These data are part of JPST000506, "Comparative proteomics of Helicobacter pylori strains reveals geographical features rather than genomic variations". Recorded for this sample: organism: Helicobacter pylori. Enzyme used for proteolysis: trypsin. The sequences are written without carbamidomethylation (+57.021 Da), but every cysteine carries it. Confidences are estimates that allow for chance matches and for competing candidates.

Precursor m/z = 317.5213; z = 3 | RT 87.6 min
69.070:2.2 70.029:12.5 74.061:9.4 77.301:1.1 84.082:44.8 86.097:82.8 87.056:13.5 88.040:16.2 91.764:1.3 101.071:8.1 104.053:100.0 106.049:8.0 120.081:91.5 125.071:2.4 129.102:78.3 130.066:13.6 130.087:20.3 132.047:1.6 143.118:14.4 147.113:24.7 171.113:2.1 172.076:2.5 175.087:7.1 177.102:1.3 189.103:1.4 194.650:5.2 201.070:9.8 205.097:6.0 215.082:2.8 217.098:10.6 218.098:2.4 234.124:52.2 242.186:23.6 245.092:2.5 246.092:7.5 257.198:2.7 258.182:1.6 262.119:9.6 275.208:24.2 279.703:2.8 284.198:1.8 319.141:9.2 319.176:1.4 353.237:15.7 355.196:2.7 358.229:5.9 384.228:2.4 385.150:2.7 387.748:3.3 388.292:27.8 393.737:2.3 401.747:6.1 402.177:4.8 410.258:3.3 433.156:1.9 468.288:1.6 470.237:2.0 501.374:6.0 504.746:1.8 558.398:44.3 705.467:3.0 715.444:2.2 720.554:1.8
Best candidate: MNFGILKK - 99%
PTMs: none | Intensity explained: 84% | Measured neutral mass: 949.542 Da | Residues the ladder does not order: none
Ions assigned: {"74.061": "y1²⁺", "84.082": "imm K-NH3", "86.097": "imm L/I", "87.056": "imm N", "104.053": "imm M", "120.081": "imm F", "129.102": "y1-H2O", "130.087": "y1-NH3", "143.118": "int GI-CO", "147.113": "y1", "171.113": "int GI", "177.102": "int FG-CO", "194.650": "y3²⁺", "205.097": "int FG", "218.098": "a2", "234.124": "int NF-CO", "242.186": "int LK", "246.092": "b2", "257.198": "y2-H2O", "258.182": "y2-NH3", "262.119": "int NF", "275.208": "y2", "279.703": "y5²⁺", "284.198": "int GIL", "319.141": "int NFG", "353.237": "y6²⁺", "388.292": "y3", "401.747": "y7-NH3²⁺", "410.258": "y7²⁺", "433.156": "b4-NH3", "501.374": "y4", "558.398": "y5", "705.467": "y6"}